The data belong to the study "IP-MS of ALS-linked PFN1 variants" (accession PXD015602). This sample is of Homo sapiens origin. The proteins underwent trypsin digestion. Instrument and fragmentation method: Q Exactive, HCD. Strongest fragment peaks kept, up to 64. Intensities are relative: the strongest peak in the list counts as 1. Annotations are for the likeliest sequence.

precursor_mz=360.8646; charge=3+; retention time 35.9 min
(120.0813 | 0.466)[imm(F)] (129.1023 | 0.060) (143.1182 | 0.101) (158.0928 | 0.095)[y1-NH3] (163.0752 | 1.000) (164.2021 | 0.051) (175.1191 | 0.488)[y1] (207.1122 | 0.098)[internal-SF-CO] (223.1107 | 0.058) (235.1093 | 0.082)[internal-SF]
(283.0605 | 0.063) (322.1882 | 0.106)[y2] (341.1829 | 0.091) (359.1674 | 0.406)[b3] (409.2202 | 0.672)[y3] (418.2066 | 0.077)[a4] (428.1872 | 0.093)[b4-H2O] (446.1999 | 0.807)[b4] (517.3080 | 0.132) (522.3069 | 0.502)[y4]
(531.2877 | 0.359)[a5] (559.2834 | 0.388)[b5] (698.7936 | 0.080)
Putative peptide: RSDSLLSFR [0.99]
Modified residues: none; Precursor mass error: -0.4 ppm; Share of listed intensity explained: 74%; Backbone bonds with an ion: 6 of 8; Measured neutral mass: 1079.572 Da